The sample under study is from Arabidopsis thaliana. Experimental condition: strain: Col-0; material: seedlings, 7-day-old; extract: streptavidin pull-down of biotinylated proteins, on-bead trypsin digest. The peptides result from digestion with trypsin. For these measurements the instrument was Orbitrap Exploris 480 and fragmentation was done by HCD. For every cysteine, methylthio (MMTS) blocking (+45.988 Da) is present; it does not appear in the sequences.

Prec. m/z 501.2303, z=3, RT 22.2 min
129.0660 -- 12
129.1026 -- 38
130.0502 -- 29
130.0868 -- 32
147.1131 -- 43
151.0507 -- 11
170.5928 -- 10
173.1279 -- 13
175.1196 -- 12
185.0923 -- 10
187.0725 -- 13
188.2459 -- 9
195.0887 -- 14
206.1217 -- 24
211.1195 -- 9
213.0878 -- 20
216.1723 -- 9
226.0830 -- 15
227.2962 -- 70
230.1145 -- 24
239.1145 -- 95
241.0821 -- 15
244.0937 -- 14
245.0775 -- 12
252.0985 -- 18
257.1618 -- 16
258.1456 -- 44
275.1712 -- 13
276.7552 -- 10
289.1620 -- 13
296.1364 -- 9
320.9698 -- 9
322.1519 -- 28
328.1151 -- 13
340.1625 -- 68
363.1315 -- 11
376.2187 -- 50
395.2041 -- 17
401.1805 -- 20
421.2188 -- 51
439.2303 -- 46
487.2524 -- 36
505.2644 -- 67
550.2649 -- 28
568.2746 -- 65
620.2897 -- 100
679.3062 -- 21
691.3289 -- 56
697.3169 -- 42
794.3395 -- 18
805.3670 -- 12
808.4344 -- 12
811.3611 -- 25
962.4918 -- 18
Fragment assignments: y1 +K = 147.1131, y2 +Q = 275.1712, y3 +T = 376.2187, y4 +E = 505.2644, y5 +D = 620.2897, y6 +A = 691.3289, y7 +N = 805.3670, b2 +TH = 239.1145, b3 +T = 340.1625, b4 +V = 439.2303, b5 +E = 568.2746, b6 +E = 697.3169, b7 +N = 811.3611, y1-H2O = 129.1026, y1-NH3 = 130.0868, y2-H2O = 257.1618, y2-NH3 = 258.1456, y4-H2O = 487.2524, b3-H2O = 322.1519, b4-H2O = 421.2188, b5-H2O = 550.2649, b6-H2O = 679.3062, b7-NH3 = 794.3395, a2 = 211.1195, int AD = 187.0725, int EN-H2O = 226.0830, int TQ = 230.1145, int EN = 244.0937, int DE = 245.0775
Match: THTVEENADETQK
Assignment confidence: very strong
Formula: C60H96N18O27
Share of listed intensity explained: 73%
Bond coverage: 11 of 12
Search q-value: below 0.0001
Observed mass: 1500.669 Da
Residues the ladder does not order: T1-H2